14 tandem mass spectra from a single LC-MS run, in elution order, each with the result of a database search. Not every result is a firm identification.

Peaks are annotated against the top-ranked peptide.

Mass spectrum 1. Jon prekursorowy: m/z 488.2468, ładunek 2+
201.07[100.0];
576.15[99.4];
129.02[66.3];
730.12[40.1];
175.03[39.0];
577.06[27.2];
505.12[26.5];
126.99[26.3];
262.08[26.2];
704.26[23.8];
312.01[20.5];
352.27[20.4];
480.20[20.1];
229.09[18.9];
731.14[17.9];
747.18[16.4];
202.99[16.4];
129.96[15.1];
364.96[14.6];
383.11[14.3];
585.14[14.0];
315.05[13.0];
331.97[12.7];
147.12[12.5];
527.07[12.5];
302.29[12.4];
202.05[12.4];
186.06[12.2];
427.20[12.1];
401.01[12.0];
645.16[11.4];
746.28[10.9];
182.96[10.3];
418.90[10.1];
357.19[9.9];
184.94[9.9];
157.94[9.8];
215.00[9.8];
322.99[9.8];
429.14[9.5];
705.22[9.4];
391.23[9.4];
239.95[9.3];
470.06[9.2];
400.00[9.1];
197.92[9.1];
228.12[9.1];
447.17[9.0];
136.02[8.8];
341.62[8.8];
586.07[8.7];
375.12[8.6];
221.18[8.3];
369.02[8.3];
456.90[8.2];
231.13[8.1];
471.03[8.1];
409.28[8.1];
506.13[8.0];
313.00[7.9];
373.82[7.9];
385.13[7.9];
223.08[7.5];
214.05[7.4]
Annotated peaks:
175.03 y1 +R
262.08 y2 +S
391.23 y3 +E
505.12 y4 +N
576.15 y5 +A
747.18 y6 +K(+43.01)
229.09 b2 +DL
400.00 b3 +K(+43.01)
585.14 b5 +AN
157.94 y1-NH3
383.11 b3-NH3
201.07 a2
506.13 y4 isotope
577.06 y5 isotope
Best candidate: DLK(+43.01)ANESR
Confidence in the match: 0.90
Could also be: none found
Precursor error: +0.9 ppm | Explained intensity: 39% | Bond coverage: 6 of 7 | Source protein: Spectrin alpha chain, non-erythrocytic 1 (SPTAN1, Q13813) | Protein's organism: Homo sapiens | Neutral mass: 974.479 Da

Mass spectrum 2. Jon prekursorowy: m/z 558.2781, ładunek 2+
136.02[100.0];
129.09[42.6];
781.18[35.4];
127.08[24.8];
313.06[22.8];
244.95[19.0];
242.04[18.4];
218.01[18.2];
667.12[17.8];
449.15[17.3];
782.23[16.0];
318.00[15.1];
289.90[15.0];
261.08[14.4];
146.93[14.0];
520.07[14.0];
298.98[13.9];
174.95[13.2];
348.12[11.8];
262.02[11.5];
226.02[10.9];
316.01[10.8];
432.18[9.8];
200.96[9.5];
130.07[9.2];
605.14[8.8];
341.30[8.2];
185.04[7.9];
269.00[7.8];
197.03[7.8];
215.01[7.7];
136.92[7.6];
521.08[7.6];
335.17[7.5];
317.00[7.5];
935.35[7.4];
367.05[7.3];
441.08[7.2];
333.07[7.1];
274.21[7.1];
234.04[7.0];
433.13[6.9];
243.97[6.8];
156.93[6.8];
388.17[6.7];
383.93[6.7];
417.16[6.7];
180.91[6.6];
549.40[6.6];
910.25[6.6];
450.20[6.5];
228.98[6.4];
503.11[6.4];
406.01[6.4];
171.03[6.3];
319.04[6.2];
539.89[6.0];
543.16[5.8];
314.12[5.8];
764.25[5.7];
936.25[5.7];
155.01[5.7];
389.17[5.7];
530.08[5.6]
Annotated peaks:
146.93 y1 +K
261.08 y2 +N
348.12 y3 +S
520.07 y5 +AT
781.18 y7 +NF
335.17 b2 +YK(+43.01)
129.09 y1-H2O
243.97 y2-NH3
503.11 y5-NH3
764.25 y7-NH3
935.35 y8-NH3
318.00 b2-NH3
432.18 b3-NH3 or y4-NH3
449.15 b3 or y4
667.12 y6 or b5
782.23 y7 isotope
936.25 y8-NH3 isotope
Best candidate: YK(+43.01)NFATSNK
Confidence in the match: 0.90
Could also be: none found
Precursor error: +0.8 ppm | Explained intensity: 32% | Bond coverage: 5 of 8 | Source protein: Apolipoprotein B-100 (APOB, P04114) | Protein's organism: Homo sapiens | Neutral mass: 1114.542 Da

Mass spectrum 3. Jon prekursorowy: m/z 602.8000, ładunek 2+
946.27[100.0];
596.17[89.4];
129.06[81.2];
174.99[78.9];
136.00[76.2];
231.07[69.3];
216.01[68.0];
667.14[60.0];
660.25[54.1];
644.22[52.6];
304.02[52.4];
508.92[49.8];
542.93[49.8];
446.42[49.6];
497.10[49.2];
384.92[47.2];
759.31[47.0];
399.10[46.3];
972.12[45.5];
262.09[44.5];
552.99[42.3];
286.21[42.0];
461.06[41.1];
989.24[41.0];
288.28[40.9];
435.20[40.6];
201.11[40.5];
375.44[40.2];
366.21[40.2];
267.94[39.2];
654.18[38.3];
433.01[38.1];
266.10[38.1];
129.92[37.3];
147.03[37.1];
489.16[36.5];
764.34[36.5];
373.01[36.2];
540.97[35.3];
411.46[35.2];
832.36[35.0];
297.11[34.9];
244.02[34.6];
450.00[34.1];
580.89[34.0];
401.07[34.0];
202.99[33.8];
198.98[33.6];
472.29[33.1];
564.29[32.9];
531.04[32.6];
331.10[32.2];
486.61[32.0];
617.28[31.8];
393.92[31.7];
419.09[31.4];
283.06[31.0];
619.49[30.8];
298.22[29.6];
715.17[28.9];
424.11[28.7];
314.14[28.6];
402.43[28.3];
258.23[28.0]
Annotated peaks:
174.99 y1 +R
262.09 y2 +S
660.25 y5 +NK(+43.01)I
759.31 y6 +V
989.24 y8 +DD
216.01 b2 +SQ
331.10 b3 +D
198.98 b2-NH3
314.14 b3-NH3
Best candidate: SQDDVNK(+43.01)ISR
Confidence in the match: 0.90
Could also be: none found
Precursor error: +0.9 ppm | Explained intensity: 16% | Bond coverage: 6 of 9 | Source protein: Collagen alpha-1(XIV) chain (COL14A1, Q05707) | Protein's organism: Homo sapiens | Neutral mass: 1203.585 Da

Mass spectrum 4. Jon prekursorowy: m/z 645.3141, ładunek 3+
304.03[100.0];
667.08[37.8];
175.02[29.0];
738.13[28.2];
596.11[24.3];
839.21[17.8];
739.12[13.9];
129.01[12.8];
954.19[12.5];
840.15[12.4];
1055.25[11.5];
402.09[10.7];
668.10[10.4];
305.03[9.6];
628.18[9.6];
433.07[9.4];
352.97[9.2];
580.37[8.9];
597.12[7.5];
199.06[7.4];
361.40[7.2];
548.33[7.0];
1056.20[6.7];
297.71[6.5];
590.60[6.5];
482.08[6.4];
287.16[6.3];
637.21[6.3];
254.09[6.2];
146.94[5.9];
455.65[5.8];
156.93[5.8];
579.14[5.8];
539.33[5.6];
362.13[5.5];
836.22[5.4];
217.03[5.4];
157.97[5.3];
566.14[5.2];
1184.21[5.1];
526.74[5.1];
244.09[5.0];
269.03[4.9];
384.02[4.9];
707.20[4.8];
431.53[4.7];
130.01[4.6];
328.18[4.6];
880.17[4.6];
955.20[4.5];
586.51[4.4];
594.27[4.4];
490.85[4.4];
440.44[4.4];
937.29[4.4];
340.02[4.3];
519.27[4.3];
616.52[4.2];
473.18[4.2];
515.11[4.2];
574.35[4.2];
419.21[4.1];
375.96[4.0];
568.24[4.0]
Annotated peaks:
175.02 y1 +R
304.03 y2 +E
433.07 y3 +E
217.03 y3 2+
596.11 y4 +Y
667.08 y5 +A
738.13 y6 +A
839.21 y7 +T
954.19 y8 +D
1055.25 y9 +T
566.14 b4
637.21 b5 +A
880.17 b15 2+
156.93 y1-H2O
579.14 y4-NH3
597.12 y4 isotope
668.10 y5 isotope
739.12 y6 isotope
955.20 y8 isotope
1056.20 y9 isotope
Best candidate: KK(+43.01)HEAIETDTAAYEER
Confidence in the match: 0.70
Could also be: K(+43.01)KHEAIETDTAAYEER - 0.10
Positional isomers that this scan does not fully resolve.
Neutral mass: 1932.920 Da

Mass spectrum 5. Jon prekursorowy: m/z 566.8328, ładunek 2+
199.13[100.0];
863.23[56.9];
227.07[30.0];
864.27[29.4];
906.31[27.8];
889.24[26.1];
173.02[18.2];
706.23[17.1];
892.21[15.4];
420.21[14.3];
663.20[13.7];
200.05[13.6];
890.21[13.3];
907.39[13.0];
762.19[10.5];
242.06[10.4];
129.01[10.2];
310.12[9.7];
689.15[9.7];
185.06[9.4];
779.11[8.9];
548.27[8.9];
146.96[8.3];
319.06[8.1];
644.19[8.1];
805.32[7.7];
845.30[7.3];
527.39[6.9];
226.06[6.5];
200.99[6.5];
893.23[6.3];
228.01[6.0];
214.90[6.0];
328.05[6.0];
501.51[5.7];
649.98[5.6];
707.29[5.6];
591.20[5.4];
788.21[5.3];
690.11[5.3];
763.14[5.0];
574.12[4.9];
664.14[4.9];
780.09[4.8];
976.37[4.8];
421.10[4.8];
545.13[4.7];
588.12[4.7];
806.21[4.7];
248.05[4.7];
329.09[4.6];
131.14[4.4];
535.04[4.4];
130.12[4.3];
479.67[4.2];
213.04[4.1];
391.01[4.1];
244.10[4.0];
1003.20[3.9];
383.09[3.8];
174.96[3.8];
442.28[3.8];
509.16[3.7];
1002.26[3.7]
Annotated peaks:
146.96 y1 +K
248.05 y2 +T
319.06 y3 +A
420.21 y4 +T
591.20 y5 +K(+43.01)
706.23 y6 +D
805.32 y7 +V
906.31 y8 +T
227.07 b2 +II
328.05 b3 +T
129.01 y1-H2O
574.12 y5-NH3
689.15 y6-NH3
788.21 y7-NH3
310.12 b3-H2O
199.13 a2
421.10 y4 isotope
690.11 y6-NH3 isotope
707.29 y6 isotope
806.21 y7 isotope
907.39 y8 isotope
Best candidate: IITVDK(+43.01)TATK
Confidence in the match: 0.90
Could also be: none found
Precursor error: +1.0 ppm | Explained intensity: 44% | Bond coverage: 8 of 9 | Source protein: Spectrin alpha chain, erythrocytic 1 (SPTA1, P02549) | Protein's organism: Homo sapiens | Neutral mass: 1131.651 Da

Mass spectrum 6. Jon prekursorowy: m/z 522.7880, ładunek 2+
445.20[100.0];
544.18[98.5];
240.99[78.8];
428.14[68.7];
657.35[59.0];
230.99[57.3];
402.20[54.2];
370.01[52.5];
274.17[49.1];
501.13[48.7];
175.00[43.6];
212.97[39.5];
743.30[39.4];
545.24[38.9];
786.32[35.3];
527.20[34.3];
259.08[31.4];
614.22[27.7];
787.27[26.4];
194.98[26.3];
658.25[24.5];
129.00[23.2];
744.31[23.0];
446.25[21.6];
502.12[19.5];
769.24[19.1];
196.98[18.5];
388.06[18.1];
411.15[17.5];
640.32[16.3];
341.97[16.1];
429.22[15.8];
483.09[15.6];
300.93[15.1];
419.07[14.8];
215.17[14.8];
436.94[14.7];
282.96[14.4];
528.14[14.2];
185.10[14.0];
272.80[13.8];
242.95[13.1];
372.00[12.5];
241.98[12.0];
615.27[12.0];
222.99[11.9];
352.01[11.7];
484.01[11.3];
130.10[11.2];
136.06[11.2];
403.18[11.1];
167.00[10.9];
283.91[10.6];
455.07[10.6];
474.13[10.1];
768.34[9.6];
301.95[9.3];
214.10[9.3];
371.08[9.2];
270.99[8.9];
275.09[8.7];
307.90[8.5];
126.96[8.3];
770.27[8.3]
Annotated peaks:
175.00 y1 +R
274.17 y2 +V
445.20 y3 +K(+43.01)
544.18 y4 +V
272.80 y4 2+
657.35 y5 +L
786.32 y6 +E
259.08 b2 +EE
388.06 b3 +E
501.13 b4 +L
640.32 y5-NH3
240.99 b2-H2O
370.01 b3-H2O
483.09 b4-H2O
230.99 a2
371.08 b3-H2O isotope
446.25 y3 isotope
502.12 b4 isotope
545.24 y4 isotope
658.25 y5 isotope
Best candidate: EEELVK(+43.01)VR
Confidence in the match: 0.90
Could also be: none found
Precursor error: +0.3 ppm | Explained intensity: 52% | Bond coverage: 6 of 7 | Source protein: Myosin-9 (MYH9, P35579) | Protein's organism: Homo sapiens | Neutral mass: 1043.561 Da

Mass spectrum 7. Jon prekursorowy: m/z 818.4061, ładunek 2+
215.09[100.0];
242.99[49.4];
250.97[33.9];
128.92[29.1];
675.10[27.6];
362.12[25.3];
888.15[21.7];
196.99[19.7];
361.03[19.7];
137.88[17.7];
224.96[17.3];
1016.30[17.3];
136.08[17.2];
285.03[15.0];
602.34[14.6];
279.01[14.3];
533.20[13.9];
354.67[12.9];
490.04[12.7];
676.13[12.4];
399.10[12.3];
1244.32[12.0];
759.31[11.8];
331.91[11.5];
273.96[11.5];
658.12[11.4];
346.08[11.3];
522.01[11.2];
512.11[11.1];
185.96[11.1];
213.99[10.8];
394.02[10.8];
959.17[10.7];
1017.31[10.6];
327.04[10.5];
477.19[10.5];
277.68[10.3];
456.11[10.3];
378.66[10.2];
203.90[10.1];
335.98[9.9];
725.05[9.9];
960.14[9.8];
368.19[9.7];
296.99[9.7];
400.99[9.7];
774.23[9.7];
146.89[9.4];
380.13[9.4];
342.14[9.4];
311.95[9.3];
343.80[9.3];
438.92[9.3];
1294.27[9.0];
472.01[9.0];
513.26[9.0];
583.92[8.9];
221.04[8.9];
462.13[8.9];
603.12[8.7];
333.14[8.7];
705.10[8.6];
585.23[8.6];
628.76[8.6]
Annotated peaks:
146.89 y1 +K
362.12 y3 +SQ
490.04 y4 +Q
675.10 y6 +NA
774.23 y7 +V
888.15 y8 +N
959.17 y9 +A
1016.30 y10 +G
1294.27 y12 +N(+0.98)Y
242.99 b2 +EL
342.14 b3 +V
128.92 y1-H2O
658.12 y6-NH3
224.96 b2-H2O
215.09 a2
676.13 y6 isotope
1017.31 y10 isotope
Best candidate: ELVN(+0.98)YGANVNAQSQK
Confidence in the match: 0.80
Could also be: ELVNYGANVNAQSQK selected as M+1 - 0.05
Source protein: Ankyrin-1 (ANK1, P16157) | Protein's organism: Homo sapiens | Neutral mass: 1634.798 Da

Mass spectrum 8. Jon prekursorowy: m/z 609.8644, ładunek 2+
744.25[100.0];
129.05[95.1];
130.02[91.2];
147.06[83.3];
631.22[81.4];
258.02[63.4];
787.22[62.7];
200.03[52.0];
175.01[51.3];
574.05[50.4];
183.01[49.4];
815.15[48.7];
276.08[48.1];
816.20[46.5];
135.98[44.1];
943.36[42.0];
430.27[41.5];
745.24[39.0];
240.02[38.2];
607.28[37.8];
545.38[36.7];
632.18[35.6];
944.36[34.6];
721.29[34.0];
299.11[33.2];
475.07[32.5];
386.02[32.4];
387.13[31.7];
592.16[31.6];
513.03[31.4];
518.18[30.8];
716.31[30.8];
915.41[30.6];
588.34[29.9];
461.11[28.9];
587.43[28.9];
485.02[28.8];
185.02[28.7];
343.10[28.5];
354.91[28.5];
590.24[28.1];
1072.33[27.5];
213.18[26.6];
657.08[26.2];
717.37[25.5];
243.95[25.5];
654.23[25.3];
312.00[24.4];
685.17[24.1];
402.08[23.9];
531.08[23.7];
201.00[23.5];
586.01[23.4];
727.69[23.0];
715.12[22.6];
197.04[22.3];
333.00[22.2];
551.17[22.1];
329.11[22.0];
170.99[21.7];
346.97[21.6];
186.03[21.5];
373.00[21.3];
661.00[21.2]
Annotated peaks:
147.06 y1 +K
631.22 y5
744.25 y6 +L
200.03 b2 +AK
346.97 b3 +F
475.07 b4 +Q
588.34 b5 +L
1072.33 b9
129.05 y1-H2O
183.01 b2-NH3
329.11 b3-H2O
632.18 y5 isotope
745.24 y6 isotope
Best candidate: AKFQLEAK(+43.01)IK
Confidence in the match: 0.85
Could also be: RITFLIAQEK - 0.05
More than one peptide fits the precursor and some of the fragments.
Precursor error: +0.9 ppm | Explained intensity: 28% | Bond coverage: 5 of 9 | Source protein: Myosin-3 (MYH3, P11055) | Protein's organism: Homo sapiens | Neutral mass: 1217.714 Da

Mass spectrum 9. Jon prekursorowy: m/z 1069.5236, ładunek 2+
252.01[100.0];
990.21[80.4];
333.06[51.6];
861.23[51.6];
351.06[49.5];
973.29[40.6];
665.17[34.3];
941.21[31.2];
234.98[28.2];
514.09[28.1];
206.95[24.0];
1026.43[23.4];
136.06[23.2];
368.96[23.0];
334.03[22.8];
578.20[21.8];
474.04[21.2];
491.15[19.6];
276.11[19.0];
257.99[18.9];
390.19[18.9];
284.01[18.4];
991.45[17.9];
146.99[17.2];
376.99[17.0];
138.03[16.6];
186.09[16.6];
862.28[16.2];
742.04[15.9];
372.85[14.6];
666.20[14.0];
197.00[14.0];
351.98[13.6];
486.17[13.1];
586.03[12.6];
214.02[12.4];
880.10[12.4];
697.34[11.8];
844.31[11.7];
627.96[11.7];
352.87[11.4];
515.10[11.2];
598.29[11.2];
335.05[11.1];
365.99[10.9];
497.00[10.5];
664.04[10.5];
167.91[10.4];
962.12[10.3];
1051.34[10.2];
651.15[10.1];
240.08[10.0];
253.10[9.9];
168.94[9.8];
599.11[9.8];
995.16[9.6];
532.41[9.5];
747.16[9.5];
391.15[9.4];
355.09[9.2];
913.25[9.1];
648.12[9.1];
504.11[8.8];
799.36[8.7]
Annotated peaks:
146.99 y1 +K
276.11 y2 +E
390.19 y3 +N
491.15 y4 +T
578.20 y5 +S
665.17 y6 +S
861.23 y8 +PV
252.01 b2 +HN
351.06 b3 +V
514.09 b4 +Y
799.36 b7 +IN(+0.98)G
844.31 y8-NH3
234.98 b2-NH3
333.06 b3-H2O
486.17 a4
136.06 immonium Y
351.98 b3 isotope
515.10 b4 isotope
666.20 y6 isotope
862.28 y8 isotope
Best candidate: HNVYIN(+0.98)GITYTPVSSTNEK
Confidence in the match: 0.70
Could also be: HN(+0.98)VYINGITYTPVSSTNEK - 0.20
Positional isomers that this scan does not fully resolve.
Source protein: Alpha-2-macroglobulin (A2M, P01023) | Protein's organism: Homo sapiens | Neutral mass: 2137.033 Da

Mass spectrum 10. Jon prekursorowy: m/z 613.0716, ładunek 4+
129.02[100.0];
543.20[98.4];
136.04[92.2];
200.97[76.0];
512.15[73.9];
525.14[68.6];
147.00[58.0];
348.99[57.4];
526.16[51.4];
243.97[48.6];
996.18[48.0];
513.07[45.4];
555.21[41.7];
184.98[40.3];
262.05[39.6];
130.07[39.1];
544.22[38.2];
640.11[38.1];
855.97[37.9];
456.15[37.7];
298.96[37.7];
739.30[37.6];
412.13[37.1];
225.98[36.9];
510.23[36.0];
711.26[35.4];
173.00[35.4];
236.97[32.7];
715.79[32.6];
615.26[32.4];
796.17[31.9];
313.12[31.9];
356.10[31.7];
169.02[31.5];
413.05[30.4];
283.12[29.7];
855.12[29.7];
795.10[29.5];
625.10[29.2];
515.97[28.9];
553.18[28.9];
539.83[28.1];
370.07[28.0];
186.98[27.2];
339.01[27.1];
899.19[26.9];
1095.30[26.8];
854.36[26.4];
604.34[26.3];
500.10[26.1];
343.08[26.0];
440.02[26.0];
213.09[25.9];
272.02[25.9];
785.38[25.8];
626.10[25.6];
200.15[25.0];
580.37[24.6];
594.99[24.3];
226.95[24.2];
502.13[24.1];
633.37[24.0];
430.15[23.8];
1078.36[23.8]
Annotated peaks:
147.00 y1 +K
262.05 y2 +D
348.99 y3 +S
512.15 y4 +Y
625.10 y5 +L
313.12 y5 2+
796.17 y7 +GN
1095.30 y10 +VAE
243.97 b2 +DK
343.08 b3 +V
456.15 b4 +L
543.20 b5 +S
272.02 b5 2+
854.36 b8 +PVD
500.10 b10 2+ +SG
129.02 y1-H2O
1078.36 y10-NH3
225.98 b2-H2O
525.14 b5-H2O
370.07 b7 2+ or y6 2+
739.30 b7 or y6
855.12 y16 2+ or b17 2+
136.04 immonium Y
544.22 b5 isotope
Best candidate: DKVLSPVDSGNKLVAEGNLYSDK selected as M+1
Confidence in the match: 0.98
Could also be: none found
Explained intensity: 45% | Bond coverage: 13 of 22 | Source protein: Spectrin beta chain, erythrocytic (SPTB, P11277) | Protein's organism: Homo sapiens | Neutral mass: 2448.257 Da (M+1 peak)

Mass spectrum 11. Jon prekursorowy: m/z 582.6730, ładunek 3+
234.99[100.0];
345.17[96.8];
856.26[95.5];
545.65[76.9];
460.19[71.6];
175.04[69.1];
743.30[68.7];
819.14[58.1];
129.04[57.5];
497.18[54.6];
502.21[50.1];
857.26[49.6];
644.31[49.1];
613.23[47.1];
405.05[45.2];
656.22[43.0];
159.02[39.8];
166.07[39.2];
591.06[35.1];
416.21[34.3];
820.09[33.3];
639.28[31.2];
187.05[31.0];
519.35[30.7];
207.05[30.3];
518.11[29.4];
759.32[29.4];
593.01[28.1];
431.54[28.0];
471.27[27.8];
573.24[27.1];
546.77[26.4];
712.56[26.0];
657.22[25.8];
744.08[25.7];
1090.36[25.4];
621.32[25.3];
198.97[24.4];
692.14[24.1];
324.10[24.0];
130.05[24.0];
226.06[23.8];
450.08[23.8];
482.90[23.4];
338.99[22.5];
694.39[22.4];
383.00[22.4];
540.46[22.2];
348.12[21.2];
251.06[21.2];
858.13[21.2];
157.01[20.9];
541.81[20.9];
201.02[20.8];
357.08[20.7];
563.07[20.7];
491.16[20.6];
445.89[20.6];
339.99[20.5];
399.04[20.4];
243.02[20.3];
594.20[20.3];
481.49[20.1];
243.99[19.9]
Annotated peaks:
175.04 y1 +R
416.21 y3 +QL
644.31 y5 +LD
743.30 y6 +V
497.18 y8 2+ +HL
545.65 y9 2+ +P
482.90 y12 3+ +KLD
243.02 b2 +K(+43.01)A
656.22 b6
445.89 b8 2+ +PH
157.01 y1-H2O
226.06 b2-NH3
639.28 b6-NH3
502.21 b9 2+ or y13 3+
Best candidate: K(+43.01)AGKLDPHLVLDQLR
Confidence in the match: 0.50
Could also be: KAGK(+43.01)LDPHLVLDQLR - 0.35
Positional isomers that this scan does not fully resolve.
Source protein: Myosin-9 (MYH9, P35579) | Protein's organism: Homo sapiens | Neutral mass: 1744.997 Da

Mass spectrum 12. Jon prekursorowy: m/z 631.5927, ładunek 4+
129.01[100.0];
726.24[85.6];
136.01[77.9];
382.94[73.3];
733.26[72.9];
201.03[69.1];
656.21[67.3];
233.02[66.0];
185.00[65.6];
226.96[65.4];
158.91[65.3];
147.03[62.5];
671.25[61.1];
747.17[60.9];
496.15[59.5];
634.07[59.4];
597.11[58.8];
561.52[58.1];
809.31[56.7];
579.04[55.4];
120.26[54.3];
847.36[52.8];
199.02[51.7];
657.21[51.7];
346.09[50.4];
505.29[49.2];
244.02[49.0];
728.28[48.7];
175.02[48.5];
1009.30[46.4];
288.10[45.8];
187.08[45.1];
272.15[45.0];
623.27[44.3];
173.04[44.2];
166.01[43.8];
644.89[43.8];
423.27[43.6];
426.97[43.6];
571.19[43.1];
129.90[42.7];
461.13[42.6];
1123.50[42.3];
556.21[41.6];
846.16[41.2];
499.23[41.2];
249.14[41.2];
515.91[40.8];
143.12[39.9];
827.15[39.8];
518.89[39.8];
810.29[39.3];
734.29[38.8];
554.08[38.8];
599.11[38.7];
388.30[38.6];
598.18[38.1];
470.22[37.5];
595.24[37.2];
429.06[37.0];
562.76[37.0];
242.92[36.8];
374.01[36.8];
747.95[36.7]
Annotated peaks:
147.03 y1 +K
346.09 y3 +AK
461.13 y4 +N(+0.98)
733.26 y7 +GSK
1009.30 y9 +YL
496.15 b4
597.11 b5 +T
726.24 b6 +E
644.89 b11 2+
129.01 a1 or y1-H2O
571.19 y5-H2O or b10 2+
136.01 immonium Y
734.29 y7 isotope
Best candidate: RPELTETADQFILYLGSKN(+0.98)AKK
Confidence in the match: 0.95
Could also be: none found
Precursor error: +1.4 ppm | Explained intensity: 24% | Bond coverage: 9 of 21 | Source protein: Laminin subunit alpha-4 (LAMA4, Q16363) | Protein's organism: Homo sapiens | Neutral mass: 2522.342 Da

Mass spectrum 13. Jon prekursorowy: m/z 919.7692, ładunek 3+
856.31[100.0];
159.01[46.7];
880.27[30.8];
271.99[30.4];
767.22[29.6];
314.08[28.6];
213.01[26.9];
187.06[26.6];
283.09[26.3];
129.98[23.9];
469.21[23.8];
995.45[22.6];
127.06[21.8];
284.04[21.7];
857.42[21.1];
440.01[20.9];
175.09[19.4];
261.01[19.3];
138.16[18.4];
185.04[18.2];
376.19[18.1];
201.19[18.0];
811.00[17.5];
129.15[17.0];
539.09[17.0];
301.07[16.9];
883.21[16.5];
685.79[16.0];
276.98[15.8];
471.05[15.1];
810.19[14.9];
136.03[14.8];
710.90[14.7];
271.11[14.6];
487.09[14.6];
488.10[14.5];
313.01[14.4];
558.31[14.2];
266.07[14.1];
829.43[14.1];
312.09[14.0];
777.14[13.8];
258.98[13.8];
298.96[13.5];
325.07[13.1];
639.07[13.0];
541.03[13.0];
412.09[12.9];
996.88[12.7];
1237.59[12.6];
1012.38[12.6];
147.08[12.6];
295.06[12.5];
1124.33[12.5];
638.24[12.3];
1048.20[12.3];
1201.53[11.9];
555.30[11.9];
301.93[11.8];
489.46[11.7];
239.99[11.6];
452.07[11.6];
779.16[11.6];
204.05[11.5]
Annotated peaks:
175.09 y1 +R
312.09 y2 +H
440.01 y3 +Q
539.09 y4 +V
638.24 y5 +V
767.22 y6 +E
880.27 y7 +L
995.45 y8 +D
1124.33 y9 +E
1237.59 y10 +L
301.07 b2 +EK(+43.01)
487.09 b3 +W
295.06 y2-NH3
159.01 immonium W
Best candidate: EK(+43.01)WLAEMEM(+15.99)PDTLEDLEVVQHR
Confidence in the match: 0.45
Could also be: EK(+43.01)WLAEM(+15.99)EMPDTLEDLEVVQHR - 0.45
Positional isomers that this scan does not fully resolve.
Source protein: Spectrin beta chain, erythrocytic (SPTB, P11277) | Protein's organism: Homo sapiens | Neutral mass: 2756.286 Da

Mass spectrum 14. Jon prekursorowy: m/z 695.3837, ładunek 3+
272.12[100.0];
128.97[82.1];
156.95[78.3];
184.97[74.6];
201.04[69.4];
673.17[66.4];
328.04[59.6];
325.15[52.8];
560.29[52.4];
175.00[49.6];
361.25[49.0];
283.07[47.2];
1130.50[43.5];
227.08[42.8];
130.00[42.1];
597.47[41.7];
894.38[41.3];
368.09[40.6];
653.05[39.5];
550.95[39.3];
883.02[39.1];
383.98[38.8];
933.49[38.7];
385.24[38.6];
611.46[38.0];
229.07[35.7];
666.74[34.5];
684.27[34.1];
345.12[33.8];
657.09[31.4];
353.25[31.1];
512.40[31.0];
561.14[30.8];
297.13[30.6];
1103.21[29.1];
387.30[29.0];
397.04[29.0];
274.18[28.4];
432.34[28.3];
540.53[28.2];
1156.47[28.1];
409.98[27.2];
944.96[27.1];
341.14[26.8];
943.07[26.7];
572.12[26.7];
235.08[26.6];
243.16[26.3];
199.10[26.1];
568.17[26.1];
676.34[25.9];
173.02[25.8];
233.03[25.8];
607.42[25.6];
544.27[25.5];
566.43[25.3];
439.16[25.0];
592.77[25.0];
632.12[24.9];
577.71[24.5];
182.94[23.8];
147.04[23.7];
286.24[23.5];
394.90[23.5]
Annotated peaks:
175.00 y1 +R
274.18 y2 +V
361.25 y3 +S
432.34 y4 +A
560.29 y5 +Q
673.17 y6 +L
272.12 b3 +GVD
385.24 b4 +L
597.47 b6 +VL
128.97 a2
156.95 b2 or y1-H2O
Best candidate: GVDLVLNSLAEEK(+43.01)LQASVR
Confidence in the match: 0.80
Could also be: none found
Neutral mass: 2083.129 Da

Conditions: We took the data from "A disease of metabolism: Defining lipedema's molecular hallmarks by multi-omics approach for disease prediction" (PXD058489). Sample species: Homo sapiens. Conditions of this sample: run type: fraction series; material: subcutaneous adipose tissue; fraction: gel slice 1. The protease here was trypsin. Mass spectrometer: Orbitrap Fusion Lumos. Fragments were measured at unit resolution, so match them within 0.5 m/z.